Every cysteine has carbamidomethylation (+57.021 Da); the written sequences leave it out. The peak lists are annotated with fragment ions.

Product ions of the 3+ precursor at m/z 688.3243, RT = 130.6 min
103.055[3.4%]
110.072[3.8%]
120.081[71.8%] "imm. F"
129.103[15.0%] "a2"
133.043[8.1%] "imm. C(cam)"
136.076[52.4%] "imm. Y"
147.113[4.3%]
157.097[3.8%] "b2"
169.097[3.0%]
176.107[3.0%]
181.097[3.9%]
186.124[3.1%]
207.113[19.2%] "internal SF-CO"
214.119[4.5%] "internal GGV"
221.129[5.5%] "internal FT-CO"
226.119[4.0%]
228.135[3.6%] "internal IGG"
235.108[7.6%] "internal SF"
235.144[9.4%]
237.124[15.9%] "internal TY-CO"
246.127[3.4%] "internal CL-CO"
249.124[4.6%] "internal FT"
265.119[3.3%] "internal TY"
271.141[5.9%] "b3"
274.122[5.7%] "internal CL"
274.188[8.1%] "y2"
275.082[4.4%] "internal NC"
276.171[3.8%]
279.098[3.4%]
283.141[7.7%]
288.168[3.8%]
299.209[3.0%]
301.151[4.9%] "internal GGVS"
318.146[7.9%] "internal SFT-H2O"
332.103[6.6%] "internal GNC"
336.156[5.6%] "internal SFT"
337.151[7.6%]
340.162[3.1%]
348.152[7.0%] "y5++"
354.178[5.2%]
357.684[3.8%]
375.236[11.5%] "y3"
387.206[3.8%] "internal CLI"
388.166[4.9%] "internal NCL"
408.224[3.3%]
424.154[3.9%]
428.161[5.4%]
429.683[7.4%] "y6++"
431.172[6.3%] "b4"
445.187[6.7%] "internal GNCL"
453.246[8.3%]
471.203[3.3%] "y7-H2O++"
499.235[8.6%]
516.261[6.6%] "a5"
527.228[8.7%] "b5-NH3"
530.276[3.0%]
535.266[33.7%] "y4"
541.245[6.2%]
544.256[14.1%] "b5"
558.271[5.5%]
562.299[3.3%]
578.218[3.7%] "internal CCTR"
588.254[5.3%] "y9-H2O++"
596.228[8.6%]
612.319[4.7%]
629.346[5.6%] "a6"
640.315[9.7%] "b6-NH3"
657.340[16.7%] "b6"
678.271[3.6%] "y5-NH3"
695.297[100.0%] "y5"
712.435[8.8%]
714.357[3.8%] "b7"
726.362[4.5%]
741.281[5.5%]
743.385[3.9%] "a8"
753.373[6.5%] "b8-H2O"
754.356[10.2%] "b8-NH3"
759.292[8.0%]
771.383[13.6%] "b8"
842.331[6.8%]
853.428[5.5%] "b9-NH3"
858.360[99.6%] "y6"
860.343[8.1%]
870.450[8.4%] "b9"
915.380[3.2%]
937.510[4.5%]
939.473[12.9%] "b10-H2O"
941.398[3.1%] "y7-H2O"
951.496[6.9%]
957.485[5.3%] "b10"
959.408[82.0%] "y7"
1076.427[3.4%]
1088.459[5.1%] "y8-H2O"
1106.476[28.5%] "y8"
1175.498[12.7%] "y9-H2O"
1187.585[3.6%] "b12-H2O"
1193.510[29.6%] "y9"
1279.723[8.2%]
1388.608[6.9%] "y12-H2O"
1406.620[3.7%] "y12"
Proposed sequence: VGNCLIGGVSFTYCCTRV
Assignment confidence: firm
Modifications: only the fixed ones
Chemical formula: C87H139N25O27S3
Monoisotopic mass: 2061.9434 Da
Precursor error: +3.7 ppm
Intensity explained: 81%
Cleavages seen: 15 of 17
Species: Homo sapiens
Measured neutral mass: 2061.951 Da
Stretches of unproven order: V1-G2, R17-V18

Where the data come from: The sample was taken from Homo sapiens. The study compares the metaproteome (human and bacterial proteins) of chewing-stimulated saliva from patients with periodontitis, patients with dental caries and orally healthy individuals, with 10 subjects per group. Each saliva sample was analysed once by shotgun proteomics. Conditions of this sample: material: stimulated saliva; extract: LysC and trypsin digest; method: nano-LC C18 reversed phase, Q Exactive HF, top12 DDA HCD. The method of fragmentation was HCD.